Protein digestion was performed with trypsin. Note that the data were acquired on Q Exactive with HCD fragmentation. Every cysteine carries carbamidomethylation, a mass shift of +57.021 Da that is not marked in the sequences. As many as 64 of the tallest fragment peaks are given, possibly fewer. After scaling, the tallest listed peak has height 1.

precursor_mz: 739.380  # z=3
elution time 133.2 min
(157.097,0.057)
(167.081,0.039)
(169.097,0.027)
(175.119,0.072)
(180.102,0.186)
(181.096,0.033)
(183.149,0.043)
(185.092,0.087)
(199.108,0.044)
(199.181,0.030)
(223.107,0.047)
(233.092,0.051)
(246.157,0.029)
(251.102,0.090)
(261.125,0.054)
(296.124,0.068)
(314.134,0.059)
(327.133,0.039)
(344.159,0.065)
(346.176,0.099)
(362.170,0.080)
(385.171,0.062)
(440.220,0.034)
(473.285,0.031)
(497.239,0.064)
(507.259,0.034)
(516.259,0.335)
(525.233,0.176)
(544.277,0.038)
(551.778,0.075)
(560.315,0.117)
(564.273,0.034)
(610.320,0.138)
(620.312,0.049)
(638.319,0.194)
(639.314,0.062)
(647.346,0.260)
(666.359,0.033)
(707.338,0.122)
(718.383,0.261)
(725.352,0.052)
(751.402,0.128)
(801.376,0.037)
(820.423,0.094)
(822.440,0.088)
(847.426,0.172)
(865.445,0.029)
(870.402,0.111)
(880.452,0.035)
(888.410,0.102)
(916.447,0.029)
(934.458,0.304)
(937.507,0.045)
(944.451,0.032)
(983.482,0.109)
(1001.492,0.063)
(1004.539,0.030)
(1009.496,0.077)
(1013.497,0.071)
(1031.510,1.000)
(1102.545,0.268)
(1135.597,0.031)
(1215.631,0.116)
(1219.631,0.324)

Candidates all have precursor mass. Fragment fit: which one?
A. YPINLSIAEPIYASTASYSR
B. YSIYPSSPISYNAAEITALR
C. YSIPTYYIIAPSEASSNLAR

(C)

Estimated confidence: near certain
Ion assignments: y10 = 1031.51, y10(2+) = 516.26, y9 = 934.46, y11 = 1102.55, y7 = 718.38, y6 = 647.35, internal PTYYI = 638.32, internal PTYY = 525.23, y8 = 847.43, internal PTYYII = 751.40, b6-18 = 707.34, y5 = 560.32, y12 = 1215.63, b7-18 = 870.40, b8-18 = 983.48, b7 = 888.41, b3-18 = 346.18, b2 = 251.10, internal PS = 185.09, internal PTY = 362.17, y11(2+) = 551.78, y1 = 175.12, y10-18 = 1013.50, internal PSE-18 = 296.12, internal PTY-18 = 344.16, b8 = 1001.49, internal APSE = 385.17, internal PSE = 314.13, internal PS-28 = 157.10, b6 = 725.35, b2-18 = 233.09, a2 = 223.11, internal PT = 199.11, internal PS-18 = 167.08, internal YY = 327.13, b5-18 = 544.28, y10-18(2+) = 507.26, internal YYI = 440.22, internal PT-18 = 181.10, y4 = 473.29, y9-18 = 916.45, y2 = 246.16, internal AP = 169.10